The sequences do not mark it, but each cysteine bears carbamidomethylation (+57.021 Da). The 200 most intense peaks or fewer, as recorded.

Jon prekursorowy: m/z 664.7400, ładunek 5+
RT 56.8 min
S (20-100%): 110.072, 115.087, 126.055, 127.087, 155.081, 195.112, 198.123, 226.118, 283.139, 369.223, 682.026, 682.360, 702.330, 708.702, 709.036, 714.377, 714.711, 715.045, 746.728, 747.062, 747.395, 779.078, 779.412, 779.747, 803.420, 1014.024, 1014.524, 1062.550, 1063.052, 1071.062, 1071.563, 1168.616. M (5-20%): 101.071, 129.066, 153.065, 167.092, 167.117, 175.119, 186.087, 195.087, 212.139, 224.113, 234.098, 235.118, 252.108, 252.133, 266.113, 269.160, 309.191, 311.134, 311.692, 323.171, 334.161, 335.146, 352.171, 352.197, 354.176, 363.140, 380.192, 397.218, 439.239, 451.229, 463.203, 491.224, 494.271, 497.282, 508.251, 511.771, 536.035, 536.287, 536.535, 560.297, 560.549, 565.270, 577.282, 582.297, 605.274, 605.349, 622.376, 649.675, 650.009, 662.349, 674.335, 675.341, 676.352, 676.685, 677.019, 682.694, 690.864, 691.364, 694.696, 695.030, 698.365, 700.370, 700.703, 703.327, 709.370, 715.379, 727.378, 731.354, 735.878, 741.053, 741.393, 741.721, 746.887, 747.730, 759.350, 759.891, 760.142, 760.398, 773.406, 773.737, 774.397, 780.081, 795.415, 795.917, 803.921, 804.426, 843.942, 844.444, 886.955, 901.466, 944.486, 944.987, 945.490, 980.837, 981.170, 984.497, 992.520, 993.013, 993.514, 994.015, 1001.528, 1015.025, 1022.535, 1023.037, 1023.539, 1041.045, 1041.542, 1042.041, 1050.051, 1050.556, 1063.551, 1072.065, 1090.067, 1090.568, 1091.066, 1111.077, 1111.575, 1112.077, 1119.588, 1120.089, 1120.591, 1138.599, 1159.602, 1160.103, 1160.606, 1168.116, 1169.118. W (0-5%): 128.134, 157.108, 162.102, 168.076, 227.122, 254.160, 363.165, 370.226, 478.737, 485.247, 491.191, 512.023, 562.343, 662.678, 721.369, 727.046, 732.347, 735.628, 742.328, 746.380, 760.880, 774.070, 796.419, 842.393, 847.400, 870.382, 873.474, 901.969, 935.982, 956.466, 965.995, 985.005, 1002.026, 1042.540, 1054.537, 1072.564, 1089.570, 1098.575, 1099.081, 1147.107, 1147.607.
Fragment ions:
m/z 101.07: imm Q
m/z 110.07: imm H
m/z 127.09: internal GP-CO
m/z 155.08: internal GP
m/z 157.11: y1-H2O
m/z 167.09: internal GH-CO
m/z 167.12: internal PP-CO
m/z 175.12: y1
m/z 186.09: internal QG
m/z 195.09: internal GH
m/z 195.11: internal PP
m/z 198.12: a2
m/z 226.12: b2
m/z 227.12: b2 M+1
m/z 235.12: internal HP
m/z 252.11: internal GGH
m/z 252.13: internal GPP
m/z 254.16: y2-H2O
m/z 266.11: b3-NH3
m/z 283.14: b3
m/z 311.69: y5++
m/z 323.17: internal PPQ
m/z 352.20: y3-NH3
m/z 354.18: internal PQQ
m/z 363.17: b4-NH3
m/z 369.22: y3
m/z 370.23: y3 M+1
m/z 380.19: b4
m/z 439.24: internal PQGR
m/z 451.23: internal PPQQ
m/z 508.25: internal PPQQG
m/z 565.27: internal PPQQGG
m/z 605.27: internal PQQGGH
m/z 605.35: y5-NH3
m/z 622.38: y5
m/z 649.68: y18+++
m/z 650.01: y18+++ M+1
m/z 662.35: y12++
m/z 682.03: y19+++
m/z 682.36: y19+++ M+1
m/z 682.69: y19+++ M+2
m/z 690.86: y13++
m/z 691.36: y13++ M+1
m/z 714.38: y20+++
m/z 714.71: y20+++ M+1
m/z 715.05: y20+++ M+2
m/z 715.38: y20+++ M+3
m/z 746.38: y14-NH3++
m/z 746.73: y21+++
m/z 747.06: y21+++ M+1
m/z 747.40: y21+++ M+2
m/z 747.73: y21+++ M+3
m/z 779.08: y22+++
m/z 779.41: y22+++ M+1
m/z 779.75: y22+++ M+2
m/z 780.08: y22+++ M+3
m/z 803.42: y15++
m/z 803.92: y15++ M+1
m/z 804.43: y15++ M+2
m/z 873.47: y8
m/z 901.47: y17-NH3++
m/z 901.97: y17-NH3++ M+1
m/z 980.84: y28+++
m/z 981.17: y28+++ M+1
m/z 1001.53: y9
m/z 1014.02: y19-NH3++
m/z 1014.52: y19-NH3++ M+1
m/z 1015.03: y19-NH3++ M+2
m/z 1022.54: y19++
m/z 1023.04: y19++ M+1
m/z 1023.54: y19++ M+2
m/z 1062.55: y20-NH3++
m/z 1063.05: y20-NH3++ M+1
m/z 1063.55: y20-NH3++ M+2
m/z 1071.06: y20++
m/z 1071.56: y20++ M+1
m/z 1072.07: y20++ M+2
m/z 1072.56: y20++ M+3
m/z 1111.08: y21-NH3++
m/z 1111.58: y21-NH3++ M+1
m/z 1112.08: y21-NH3++ M+2
m/z 1119.59: y21++
m/z 1120.09: y21++ M+1
m/z 1120.59: y21++ M+2
m/z 1159.60: y22-NH3++
m/z 1160.10: y22-NH3++ M+1
m/z 1160.61: y22-NH3++ M+2
m/z 1168.12: y22++
m/z 1168.62: y22++ M+1
m/z 1169.12: y22++ M+2
Sequences that fit:
* PQGPPQQ(deam)GGHPPPPQGRPQGPPQQGGHPRPPR: 0.35
* PQGPPQQGGHPPPPQGRPQGPPQQGGHPRPPR as its M+1 isotope: 0.30
* PQGPPQ(deam)QGGHPPPPQGRPQGPPQQGGHPRPPR: 0.25
Source protein: Salivary acidic proline-rich phosphoprotein 1/2 (PRH1, P02810)

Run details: The biological material was derived from Homo sapiens. Experimental condition: material: induced sputum supernatant. Enzyme: trypsin. Note that fragmentation was by HCD.